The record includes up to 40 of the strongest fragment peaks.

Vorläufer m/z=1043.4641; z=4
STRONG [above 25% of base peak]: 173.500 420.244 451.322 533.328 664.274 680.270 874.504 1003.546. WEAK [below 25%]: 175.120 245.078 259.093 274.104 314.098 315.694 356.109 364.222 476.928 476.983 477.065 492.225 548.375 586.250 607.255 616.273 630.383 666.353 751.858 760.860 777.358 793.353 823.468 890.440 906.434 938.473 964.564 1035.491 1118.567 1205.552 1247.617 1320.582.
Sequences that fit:
1) [+304.2071]-DLPPFEDESEGLLGTEGPM[+15.9949]EEEEDGEELIGDGMER - fairly high, 90%
Modifications: a TMTpro tag on the N-terminus and oxidation on M19 | Formula: C168[13C]7H269N39[15N]2O72S2 | Calculated monoisotopic mass: 4169.8265 Da | Intensity explained: 49% | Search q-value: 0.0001 | Protein: DNA replication licensing factor MCM2 (Mcm2, P97310) | Position in protein: 45-79 | Organism: Mus musculus | Observed mass: 4169.827 Da | Order not fixed by the main ion series: P4-F5, S9-E23, G25-E27, G32-E34
Identified fragments:
- y1, 175.12
- y4, 492.23
- y5, 607.26
- y6, 664.27
- y7, 777.36
- y8, 890.44
- y11, 1205.55
- y12, 1320.58
- b1, 420.24
- b2, 533.33
- b3, 630.38
- b5, 874.50
- b6, 1003.55
- b7, 1118.57
- b8, 1247.62
- ED internal, 245.08
- EE internal, 259.09
- SEG internal, 274.10
- PPFED internal, 586.25

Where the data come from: The analysed material came from Mus musculus. Proteolysis was carried out with trypsin. Tandem mass spectra were obtained on Orbitrap Fusion by means of HCD fragmentation.